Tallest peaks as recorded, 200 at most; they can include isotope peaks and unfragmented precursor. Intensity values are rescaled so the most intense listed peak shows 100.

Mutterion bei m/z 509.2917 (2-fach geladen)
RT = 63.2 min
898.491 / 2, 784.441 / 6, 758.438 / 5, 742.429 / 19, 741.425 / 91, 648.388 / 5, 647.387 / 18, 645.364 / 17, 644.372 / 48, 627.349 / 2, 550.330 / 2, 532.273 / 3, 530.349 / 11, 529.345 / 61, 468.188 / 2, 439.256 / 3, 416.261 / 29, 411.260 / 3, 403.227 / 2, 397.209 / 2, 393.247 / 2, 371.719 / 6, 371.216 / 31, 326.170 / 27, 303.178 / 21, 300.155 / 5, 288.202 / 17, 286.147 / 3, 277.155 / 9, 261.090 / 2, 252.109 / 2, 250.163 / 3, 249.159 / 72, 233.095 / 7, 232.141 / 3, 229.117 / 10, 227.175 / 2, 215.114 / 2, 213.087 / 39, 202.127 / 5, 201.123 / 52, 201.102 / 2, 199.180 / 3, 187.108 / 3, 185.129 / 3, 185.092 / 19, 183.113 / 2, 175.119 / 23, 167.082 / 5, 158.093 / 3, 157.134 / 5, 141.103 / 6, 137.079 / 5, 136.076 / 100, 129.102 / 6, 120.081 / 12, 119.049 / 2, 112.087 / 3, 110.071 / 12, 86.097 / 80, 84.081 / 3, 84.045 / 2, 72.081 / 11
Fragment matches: 86.097 imm L/I; 112.087 imm R-NH3; 136.076 imm Y; 137.079 imm Y isotope; 157.134 internal IA-CO; 158.093 y1-NH3+; 175.119 y1+; 185.092 internal PD-CO; 185.129 internal IA; 199.180 internal LI-CO; 201.123 internal DL-CO; 202.127 internal DL-CO isotope; 213.087 internal PD; 215.114 y2-NH3+; 227.175 internal LI; 229.117 internal DL; 232.141 y2+; 249.159 a2+; 250.163 a2+ isotope; 277.155 b2+; 286.147 y3-NH3+; 303.178 y3+; 326.170 internal LPD; 371.216 y7++; 371.719 y7++ isotope; 416.261 y4+; 439.256 internal LPDL; 529.345 y5+; 530.349 y5+ isotope; 627.349 y6-NH3+; 644.372 y6+; 741.425 y7+; 742.429 y7+ isotope
Assignment: YLPDLIAGR
Assignment confidence: very high, 99%
Lower-ranked matches: nothing close
Modified residues: none
Theoretical neutral mass: 1016.5655 Da
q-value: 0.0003
From protein: Uncharacterized protein (DPMN_024711, A0A9D4LRV9)
Species: Dreissena polymorpha
Observed mass: 1016.569 Da
Stretches of unproven order: Y1-L2

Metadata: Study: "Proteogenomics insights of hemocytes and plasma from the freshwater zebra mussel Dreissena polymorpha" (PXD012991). The specimen is from Dreissena polymorpha. Digested with trypsin. Instrument | Q Exactive.